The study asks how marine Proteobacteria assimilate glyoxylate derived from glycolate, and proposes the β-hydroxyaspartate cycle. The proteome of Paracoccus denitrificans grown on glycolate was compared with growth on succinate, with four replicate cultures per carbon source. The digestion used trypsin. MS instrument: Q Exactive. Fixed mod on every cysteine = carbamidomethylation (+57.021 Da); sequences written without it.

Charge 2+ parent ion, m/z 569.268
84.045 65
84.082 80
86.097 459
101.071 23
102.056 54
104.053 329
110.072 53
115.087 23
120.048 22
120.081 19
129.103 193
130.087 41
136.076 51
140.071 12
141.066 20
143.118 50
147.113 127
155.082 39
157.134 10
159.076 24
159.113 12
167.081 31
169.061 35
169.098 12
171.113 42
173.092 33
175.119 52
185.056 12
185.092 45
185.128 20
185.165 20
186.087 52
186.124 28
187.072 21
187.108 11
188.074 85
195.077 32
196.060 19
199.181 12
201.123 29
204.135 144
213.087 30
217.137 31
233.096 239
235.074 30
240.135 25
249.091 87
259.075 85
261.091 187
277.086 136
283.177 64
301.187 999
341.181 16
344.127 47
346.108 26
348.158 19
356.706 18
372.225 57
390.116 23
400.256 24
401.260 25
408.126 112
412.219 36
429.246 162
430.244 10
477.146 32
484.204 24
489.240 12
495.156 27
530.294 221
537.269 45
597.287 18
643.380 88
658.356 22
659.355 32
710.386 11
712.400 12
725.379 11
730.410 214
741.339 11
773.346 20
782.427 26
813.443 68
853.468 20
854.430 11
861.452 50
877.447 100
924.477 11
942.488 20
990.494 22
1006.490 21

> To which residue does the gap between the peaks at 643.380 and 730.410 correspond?
Here the gap is 87.030, a match for serine (S) with its residue mass of 87.032.

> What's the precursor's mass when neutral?
Mass (neutral) 1136.521 Da, computed as (m/z − 1.00728) × 2.

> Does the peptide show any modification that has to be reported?
Yes. Modification(s): oxidation on M1.

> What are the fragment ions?
y1 = 147.113; y2 = 204.135; y3 = 301.187; y4 = 372.225; y5 = 429.246; y6 = 530.294; y7 = 643.380; y8 = 730.410; y9 = 861.452; y10 = 990.494; b2 = 277.086; b3 = 408.126; b4 = 495.156; y1-H2O = 129.103; y1-NH3 = 130.087; y2-H2O = 186.124; y2-NH3 = 187.108; y3-H2O = 283.177; y5-NH3 = 412.219; y8-H2O = 712.400; y8-H2O(2+) = 356.706; b2-CH4SO = 213.087; b2-H2O = 259.075; b3-CH4SO = 344.127; b3-H2O = 390.116; b4-H2O = 477.146; b8-CH4SO = 773.346; a1 = 120.048; a2 = 249.091; precursor-CH4SO(2+) = 537.269; int. TG-H2O = 141.066; int. PG = 155.082; int. TG = 159.076; int. AP = 169.098; int. SL = 201.123; int. EM-CO = 233.096; int. EM = 261.091; Imm-E-H2O = 84.045; Imm-K-NH3 = 84.082; Imm-L/I = 86.097; Imm-E = 102.056; Imm-M = 104.053

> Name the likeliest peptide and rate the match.
1. M(ox)EMSLTGAPGK	good, 85%
2. MEM(ox)SLTGAPGK	speculative, 15%

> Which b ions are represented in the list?
b2, b3 and b4.

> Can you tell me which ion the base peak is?
What appears at m/z 301.187 is y3, namely the last 3 residues (PGK), charge 1+.